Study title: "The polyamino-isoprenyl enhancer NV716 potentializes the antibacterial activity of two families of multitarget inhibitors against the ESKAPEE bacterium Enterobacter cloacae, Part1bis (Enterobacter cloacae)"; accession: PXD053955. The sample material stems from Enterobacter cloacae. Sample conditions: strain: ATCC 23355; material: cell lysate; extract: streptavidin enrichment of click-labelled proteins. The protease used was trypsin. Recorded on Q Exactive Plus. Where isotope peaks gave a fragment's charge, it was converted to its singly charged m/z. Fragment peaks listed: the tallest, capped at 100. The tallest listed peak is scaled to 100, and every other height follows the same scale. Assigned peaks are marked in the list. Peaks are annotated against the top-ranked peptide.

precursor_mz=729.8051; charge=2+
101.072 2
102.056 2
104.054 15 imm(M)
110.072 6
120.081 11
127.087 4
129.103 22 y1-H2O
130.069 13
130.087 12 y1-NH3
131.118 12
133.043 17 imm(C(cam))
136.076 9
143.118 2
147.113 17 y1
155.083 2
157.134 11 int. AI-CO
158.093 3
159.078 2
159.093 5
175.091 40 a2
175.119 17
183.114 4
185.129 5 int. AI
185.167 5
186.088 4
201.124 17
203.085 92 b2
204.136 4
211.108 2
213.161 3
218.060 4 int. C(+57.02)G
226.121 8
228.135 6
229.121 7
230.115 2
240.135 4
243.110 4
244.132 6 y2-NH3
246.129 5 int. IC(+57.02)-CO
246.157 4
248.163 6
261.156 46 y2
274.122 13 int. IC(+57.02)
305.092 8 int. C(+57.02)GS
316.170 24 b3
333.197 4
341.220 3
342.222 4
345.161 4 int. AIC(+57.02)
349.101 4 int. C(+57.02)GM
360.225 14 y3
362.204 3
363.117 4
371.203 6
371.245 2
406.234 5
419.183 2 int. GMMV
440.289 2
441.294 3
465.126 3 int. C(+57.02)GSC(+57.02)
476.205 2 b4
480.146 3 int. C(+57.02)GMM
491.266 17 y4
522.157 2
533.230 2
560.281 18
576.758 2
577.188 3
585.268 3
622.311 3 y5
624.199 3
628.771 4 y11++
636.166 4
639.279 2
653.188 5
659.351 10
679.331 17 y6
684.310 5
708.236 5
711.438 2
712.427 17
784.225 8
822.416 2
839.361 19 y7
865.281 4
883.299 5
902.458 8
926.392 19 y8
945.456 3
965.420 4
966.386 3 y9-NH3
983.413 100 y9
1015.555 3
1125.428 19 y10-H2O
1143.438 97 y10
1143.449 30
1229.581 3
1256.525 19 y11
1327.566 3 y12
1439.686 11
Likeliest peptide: MAIC(+57.02)GSC(+57.02)GMMVNK (confidence 99%)
Chemical formula: C56H99N17O18S5
Calculated monoisotopic mass: 1457.5958 Da
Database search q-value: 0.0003
Precursor neutral mass: 1457.596 Da
Residues whose order the peaks leave open: none